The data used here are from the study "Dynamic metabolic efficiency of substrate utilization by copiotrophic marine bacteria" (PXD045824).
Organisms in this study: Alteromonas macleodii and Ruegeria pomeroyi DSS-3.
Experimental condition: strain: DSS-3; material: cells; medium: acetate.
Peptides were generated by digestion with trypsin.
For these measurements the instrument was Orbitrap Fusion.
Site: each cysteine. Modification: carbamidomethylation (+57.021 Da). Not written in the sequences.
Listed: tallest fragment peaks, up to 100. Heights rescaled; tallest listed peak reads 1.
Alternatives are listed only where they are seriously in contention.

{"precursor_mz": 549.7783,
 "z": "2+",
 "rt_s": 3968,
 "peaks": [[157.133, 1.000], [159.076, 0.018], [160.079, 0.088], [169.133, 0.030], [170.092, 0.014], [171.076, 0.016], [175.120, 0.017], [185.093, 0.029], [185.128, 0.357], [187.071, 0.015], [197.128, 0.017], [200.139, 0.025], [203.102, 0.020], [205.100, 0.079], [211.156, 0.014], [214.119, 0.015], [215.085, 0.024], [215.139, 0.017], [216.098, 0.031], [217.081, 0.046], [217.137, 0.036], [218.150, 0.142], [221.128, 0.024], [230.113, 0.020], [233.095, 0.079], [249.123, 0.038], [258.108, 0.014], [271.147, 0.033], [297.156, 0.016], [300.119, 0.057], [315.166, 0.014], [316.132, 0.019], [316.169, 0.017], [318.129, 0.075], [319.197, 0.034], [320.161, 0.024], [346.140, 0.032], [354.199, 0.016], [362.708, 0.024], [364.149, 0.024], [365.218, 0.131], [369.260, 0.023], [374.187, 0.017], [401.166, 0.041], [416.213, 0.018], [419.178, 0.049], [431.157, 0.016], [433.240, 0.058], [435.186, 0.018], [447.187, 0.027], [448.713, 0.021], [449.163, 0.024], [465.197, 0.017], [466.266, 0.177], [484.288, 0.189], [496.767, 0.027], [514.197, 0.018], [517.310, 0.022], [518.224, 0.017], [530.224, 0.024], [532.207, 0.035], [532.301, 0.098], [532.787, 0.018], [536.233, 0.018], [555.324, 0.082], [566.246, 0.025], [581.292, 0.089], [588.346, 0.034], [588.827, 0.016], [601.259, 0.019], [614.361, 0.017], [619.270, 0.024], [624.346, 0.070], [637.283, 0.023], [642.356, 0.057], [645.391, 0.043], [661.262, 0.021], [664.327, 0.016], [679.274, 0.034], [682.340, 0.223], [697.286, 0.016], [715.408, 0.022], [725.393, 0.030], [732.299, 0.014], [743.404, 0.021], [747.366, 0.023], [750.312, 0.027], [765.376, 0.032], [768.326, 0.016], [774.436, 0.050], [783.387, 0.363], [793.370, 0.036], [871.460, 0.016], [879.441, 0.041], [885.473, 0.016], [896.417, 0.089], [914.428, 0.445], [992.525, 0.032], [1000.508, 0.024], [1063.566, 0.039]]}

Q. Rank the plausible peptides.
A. AIMTTDTFAK [almost certain]

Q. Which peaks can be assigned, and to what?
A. 157.133 is a2+, 185.093 is int(TT-H2O), 185.128 is b2+, 200.139 is y2-H2O+, 203.102 is int(TT), 205.100 is int(MT-CO), 215.085 is int(MT-H2O), 217.081 is int(TD), 218.150 is y2+, 221.128 is int(TF-CO), 233.095 is int(MT), 249.123 is int(TF), 300.119 is int(TTD-H2O), 316.169 is b3+, 318.129 is int(TTD), 320.161 is int(TFA), 346.140 is int(DTF-H2O), 364.149 is int(DTF), 365.218 is y3+, 419.178 is int(TTDT), 435.186 is int(DTFA), 448.713 is y8-H2O++, 465.197 is int(TDTF), 466.266 is y4+, 581.292 is y5+, 664.327 is y6-H2O+, 682.340 is y6+, 765.376 is y7-H2O+, 783.387 is y7+, 896.417 is y8-H2O+, 914.428 is y8+

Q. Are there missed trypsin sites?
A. Count: 0.

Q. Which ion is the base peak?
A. At m/z 157.133: a2+, corresponding to the first 2 residues (AI), charge 1+, minus CO.